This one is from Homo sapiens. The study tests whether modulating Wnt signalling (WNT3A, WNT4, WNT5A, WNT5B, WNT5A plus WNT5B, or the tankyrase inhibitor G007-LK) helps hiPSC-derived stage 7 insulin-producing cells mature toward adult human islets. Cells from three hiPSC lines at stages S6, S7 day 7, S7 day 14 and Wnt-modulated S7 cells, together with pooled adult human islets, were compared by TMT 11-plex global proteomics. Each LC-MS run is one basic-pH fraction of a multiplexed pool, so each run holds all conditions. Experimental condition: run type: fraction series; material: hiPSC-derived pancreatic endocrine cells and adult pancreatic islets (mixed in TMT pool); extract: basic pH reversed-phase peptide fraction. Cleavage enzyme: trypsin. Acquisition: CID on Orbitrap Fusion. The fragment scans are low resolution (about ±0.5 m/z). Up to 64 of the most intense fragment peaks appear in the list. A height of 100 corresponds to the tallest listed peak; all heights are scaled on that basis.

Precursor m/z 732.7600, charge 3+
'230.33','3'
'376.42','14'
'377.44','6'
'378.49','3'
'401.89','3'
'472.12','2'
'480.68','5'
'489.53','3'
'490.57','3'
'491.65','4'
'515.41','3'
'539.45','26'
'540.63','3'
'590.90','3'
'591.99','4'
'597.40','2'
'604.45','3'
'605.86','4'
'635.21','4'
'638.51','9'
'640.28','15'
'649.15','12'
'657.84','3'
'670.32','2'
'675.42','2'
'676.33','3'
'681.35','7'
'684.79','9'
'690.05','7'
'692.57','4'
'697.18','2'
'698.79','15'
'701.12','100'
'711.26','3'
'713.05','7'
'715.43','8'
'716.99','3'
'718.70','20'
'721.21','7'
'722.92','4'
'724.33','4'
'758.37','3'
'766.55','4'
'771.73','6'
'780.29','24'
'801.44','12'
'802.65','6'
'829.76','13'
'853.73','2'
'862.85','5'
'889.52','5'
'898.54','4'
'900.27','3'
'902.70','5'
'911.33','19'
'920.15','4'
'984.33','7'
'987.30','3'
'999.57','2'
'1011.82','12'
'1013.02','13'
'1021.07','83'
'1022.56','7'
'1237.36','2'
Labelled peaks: 376.42 -> y(1), 539.45 -> y(2), 540.63 -> y(2) 13C, 638.51 -> y(3), 649.15 -> b(7)^2, 698.79 -> b(8)^2, 780.29 -> b(9)^2, 801.44 -> y(4), 829.76 -> b(10)^2, 862.85 -> y(10)^2, 911.33 -> b(11)^2
Call: [TMT6plex]-SRK[TMT6plex]ESYSVYVYK[TMT6plex] [0.99]
Modified residues: a TMT 6/10/11-plex tag on the N-terminus, a TMT 6/10/11-plex tag on K3 and a TMT 6/10/11-plex tag on K12 | Elemental formula: C93[13C]12H165N20[15N]3O27 | Calculated mass: 2195.2559 Da | Error: +1.0 ppm | Share of listed intensity explained: 26% | Bonds covered: 6 of 11 | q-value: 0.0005 | Observed mass: 2195.258 Da